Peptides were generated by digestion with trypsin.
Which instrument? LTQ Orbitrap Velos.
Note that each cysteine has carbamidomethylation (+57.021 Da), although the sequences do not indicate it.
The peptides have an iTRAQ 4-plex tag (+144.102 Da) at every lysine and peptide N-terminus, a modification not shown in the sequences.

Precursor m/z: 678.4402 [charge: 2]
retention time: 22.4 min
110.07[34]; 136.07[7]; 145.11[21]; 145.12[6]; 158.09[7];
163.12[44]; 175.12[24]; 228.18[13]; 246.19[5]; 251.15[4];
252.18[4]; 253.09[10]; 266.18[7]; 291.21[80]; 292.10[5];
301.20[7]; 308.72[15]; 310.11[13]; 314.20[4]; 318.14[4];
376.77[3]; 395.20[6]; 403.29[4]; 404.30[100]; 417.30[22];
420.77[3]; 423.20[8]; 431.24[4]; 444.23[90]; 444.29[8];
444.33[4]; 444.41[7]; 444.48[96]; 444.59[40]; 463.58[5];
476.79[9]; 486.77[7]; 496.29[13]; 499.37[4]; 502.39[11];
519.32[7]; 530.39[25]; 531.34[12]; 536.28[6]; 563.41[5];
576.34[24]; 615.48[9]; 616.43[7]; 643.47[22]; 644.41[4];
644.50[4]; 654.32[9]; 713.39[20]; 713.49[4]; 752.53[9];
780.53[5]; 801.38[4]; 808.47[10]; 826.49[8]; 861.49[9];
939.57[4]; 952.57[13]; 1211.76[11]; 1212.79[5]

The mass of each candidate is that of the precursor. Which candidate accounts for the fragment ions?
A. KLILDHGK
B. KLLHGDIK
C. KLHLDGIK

KLLHGDIK, candidate B. Tally of matched b and y ions: 6 for A, 12 for B and 10 for C.

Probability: 0.99
Peak annotations: 110.07 -> immonium H, 291.21 -> y1+, 310.11 -> int(HGD), 404.30 -> y2+, 417.30 -> b1+, 423.20 -> int(LHGD), 476.79 -> b6++, 502.39 -> a2+, 519.32 -> y3+, 530.39 -> b2+, 576.34 -> y4+, 615.48 -> a3+, 643.47 -> b3+, 752.53 -> a4+, 780.53 -> b4+, 808.47 -> y6-H2O+, 826.49 -> y6+, 939.57 -> y7+, 952.57 -> b6+